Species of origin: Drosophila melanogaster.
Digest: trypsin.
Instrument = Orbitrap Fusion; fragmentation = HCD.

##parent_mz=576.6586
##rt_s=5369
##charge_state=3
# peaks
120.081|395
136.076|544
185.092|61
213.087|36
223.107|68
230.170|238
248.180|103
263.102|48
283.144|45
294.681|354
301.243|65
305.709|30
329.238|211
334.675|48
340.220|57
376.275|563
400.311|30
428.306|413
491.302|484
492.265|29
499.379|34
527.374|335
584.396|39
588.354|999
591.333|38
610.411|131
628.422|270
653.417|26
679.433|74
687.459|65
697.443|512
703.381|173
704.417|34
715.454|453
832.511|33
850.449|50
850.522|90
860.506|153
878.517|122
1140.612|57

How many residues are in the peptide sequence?
Residues: 11.

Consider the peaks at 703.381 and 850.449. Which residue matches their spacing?
Spacing 147.068 -> phenylalanine (F), residue mass 147.068.

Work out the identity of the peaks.
y1 +K[TMT6plex] = 376.275; y2 +D = 491.302; y3 +P = 588.354; y3++ = 294.681; y4 +D = 703.381; y5 +F = 850.449; b1 +[TMT6plex]-V = 329.238; b2 +V = 428.306; b3 +V = 527.374; b4 +T = 628.422; b5 +S = 715.454; b6 +Y = 878.517; b8 +FD = 1140.612; b4-H2O = 610.411; b5-H2O = 697.443; b6-H2O = 860.506; a1 = 301.243; a2 = 400.311; a3 = 499.379; a5 = 687.459; a6 = 850.522; int DP-CO = 185.092; int DP = 213.087; int FD = 263.102; immonium F = 120.081; immonium Y = 136.076; intact tag = 230.170

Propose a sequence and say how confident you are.
[TMT6plex]-VVVTSYFDPDK[TMT6plex]
Posterior probability: 99%

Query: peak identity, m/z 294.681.
m/z: 294.681 | Ion: y3++ | Description: the last 3 residues (PDK), charge 2+

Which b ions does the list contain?
b1, b2, b3, b4, b5, b6 and b8.